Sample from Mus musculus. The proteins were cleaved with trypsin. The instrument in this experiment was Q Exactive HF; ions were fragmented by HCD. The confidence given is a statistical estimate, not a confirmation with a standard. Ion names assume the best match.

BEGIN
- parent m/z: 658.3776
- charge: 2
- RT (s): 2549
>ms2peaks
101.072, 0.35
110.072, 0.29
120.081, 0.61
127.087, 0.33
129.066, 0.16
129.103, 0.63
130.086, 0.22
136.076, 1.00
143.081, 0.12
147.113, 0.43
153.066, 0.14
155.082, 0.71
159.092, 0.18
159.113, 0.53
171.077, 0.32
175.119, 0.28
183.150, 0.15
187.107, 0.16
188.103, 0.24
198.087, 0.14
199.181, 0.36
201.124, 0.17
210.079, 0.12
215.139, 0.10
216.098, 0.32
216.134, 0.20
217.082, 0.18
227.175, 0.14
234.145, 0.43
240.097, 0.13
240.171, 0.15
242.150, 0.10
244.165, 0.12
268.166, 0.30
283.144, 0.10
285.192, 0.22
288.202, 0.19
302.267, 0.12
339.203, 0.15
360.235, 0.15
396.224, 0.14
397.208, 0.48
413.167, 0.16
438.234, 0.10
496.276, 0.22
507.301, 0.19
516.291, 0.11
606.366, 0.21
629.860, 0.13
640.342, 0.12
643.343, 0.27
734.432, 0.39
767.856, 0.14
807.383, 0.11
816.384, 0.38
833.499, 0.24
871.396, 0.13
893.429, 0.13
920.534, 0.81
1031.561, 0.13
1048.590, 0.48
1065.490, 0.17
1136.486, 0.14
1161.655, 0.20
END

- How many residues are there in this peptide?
  Number of residues: 12.

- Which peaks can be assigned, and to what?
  {"147.113": "y1 +K", "360.235": "y3 +GR", "507.301": "y4 +F", "606.366": "y5 +V", "734.432": "y6 +Q", "833.499": "y7 +V", "920.534": "y8 +S", "1048.590": "y9 +Q", "629.860": "y11 2+ +PL", "155.082": "b2 +GP", "268.166": "b3 +L", "396.224": "b4 +Q", "129.103": "y1-H2O", "130.086": "y1-NH3", "1031.561": "y9-NH3", "127.087": "a2", "240.171": "a3", "339.203": "internal PLQ", "101.072": "imm(Q)", "120.081": "imm(F)"}

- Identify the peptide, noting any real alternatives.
  GPLQSVQVFGRK
Probability: 99%

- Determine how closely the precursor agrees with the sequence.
  Referenced to the computed m/z of 658.3777, the error is -0.1 ppm.

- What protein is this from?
  Small ribosomal subunit protein uS9 (Rps16, P14131), residues 5 to 16.